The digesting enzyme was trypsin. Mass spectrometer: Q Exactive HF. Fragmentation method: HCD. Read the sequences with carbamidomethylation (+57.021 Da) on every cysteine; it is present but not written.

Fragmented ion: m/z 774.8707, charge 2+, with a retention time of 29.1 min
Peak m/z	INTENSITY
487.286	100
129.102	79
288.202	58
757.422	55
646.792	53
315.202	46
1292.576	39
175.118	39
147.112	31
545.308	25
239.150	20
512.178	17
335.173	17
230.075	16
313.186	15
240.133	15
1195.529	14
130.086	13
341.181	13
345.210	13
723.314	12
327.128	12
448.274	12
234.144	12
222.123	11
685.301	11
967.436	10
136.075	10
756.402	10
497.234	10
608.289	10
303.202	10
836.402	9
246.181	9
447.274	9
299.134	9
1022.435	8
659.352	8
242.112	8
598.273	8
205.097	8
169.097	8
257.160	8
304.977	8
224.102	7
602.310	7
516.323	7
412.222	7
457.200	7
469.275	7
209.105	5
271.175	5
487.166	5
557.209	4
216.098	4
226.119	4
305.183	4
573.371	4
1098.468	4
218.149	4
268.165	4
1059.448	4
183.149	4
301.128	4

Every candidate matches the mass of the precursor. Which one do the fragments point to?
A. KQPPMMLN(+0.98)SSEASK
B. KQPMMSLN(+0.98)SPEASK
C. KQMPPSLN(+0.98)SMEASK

Final answer: A, KQPPMMLN(+0.98)SSEASK. Matched b and y fragment ions: 13 for A, 8 for B and 7 for C.

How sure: 0.98
What each peak is: 147.112 -> y1; 234.144 -> y2; 305.183 -> y3; 608.289 -> y6; 723.314 -> y7; 836.402 -> y8; 967.436 -> y9; 1098.468 -> y10; 1195.529 -> y11; 598.273 -> y11^2; 1292.576 -> y12; 646.792 -> y12^2; 257.160 -> b2; 129.102 -> y1-H2O; 130.086 -> y1-NH3; 239.150 -> b2-H2O; 240.133 -> b2-NH3; 685.301 -> int. PPMMLN(+0.98)